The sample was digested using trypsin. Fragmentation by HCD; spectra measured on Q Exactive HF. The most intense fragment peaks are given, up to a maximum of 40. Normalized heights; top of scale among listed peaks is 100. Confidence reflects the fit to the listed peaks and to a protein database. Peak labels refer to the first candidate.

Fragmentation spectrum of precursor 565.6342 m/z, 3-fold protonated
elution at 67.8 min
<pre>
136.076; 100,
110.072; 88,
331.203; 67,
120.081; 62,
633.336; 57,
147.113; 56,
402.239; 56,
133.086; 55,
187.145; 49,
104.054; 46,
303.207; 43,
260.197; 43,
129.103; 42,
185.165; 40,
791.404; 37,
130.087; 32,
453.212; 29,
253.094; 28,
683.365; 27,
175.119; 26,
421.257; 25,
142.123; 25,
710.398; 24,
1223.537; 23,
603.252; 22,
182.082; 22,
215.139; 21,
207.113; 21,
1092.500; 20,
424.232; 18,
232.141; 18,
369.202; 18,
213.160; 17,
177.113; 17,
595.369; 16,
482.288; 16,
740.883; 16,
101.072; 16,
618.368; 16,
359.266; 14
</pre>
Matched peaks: y1 (147.113), y2 (260.197), y3 (359.266), y6 (618.368), y12(2+) (683.365), y13(2+) (740.883), y14(2+) (791.404), b2 (215.139), y1-H2O (129.103), y1-NH3 (130.087), a2 (187.145), M immonium (104.054), F immonium (120.081)
Peptide: ITDDRVTEFGAMVIK - 0.99
Mods: none; Molecular formula: C74H123N19O24S; Calculated mass: 1693.8709 Da; Precursor mass error: +5.8 ppm; Explained intensity: 34%; Cleavages seen: 7 of 14; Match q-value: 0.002; Measured neutral mass: 1693.881 Da; Stretches of unproven order: D4-F9, G10-M12